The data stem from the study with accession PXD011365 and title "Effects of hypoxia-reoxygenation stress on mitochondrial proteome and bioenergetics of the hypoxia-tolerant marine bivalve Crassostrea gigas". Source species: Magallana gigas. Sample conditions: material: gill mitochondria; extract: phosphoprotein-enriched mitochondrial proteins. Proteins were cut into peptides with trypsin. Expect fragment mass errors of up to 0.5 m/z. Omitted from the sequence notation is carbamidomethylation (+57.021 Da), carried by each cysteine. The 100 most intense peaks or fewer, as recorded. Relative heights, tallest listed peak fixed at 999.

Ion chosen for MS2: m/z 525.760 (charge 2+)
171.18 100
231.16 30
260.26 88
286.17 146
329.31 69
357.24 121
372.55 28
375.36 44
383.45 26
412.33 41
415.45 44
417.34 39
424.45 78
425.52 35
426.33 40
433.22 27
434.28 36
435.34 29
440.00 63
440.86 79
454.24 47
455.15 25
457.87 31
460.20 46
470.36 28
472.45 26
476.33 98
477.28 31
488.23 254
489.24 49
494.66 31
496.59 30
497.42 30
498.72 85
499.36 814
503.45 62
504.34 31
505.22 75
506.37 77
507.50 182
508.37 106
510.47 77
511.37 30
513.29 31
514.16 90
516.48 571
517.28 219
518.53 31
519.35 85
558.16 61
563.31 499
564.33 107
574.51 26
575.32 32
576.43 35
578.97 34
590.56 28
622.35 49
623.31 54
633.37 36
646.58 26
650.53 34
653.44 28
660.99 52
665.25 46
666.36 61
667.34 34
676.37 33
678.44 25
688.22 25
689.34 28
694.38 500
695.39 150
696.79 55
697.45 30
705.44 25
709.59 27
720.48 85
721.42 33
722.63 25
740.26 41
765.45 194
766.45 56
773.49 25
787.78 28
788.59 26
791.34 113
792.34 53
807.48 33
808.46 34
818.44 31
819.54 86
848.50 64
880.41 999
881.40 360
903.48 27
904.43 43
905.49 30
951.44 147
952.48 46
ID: VADAMSTDLK, 99%
Mods: none
Elemental formula: C43H75N11O17S
Bond coverage: 8 of 9
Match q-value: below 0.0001
Neutral mass: 1049.505 Da
Residues whose order the peaks leave open: T7-D8
Labelled peaks: 171.18 is b(2), 260.26 is y(2), 286.17 is b(3), 329.31 is a(4), 357.24 is b(4), 476.33 is y(4), 477.28 is y(4)+i, 488.23 is b(5), 489.24 is b(5)+i, 516.48 is p-H2O^2, 563.31 is y(5), 564.33 is y(5)+i, 575.32 is b(6), 694.38 is y(6), 695.39 is y(6)+i, 765.45 is y(7), 766.45 is y(7)+i, 791.34 is b(8), 792.34 is b(8)+i, 880.41 is y(8), 881.40 is y(8)+i, 904.43 is b(9), 905.49 is b(9)+i, 951.44 is y(9), 952.48 is y(9)+i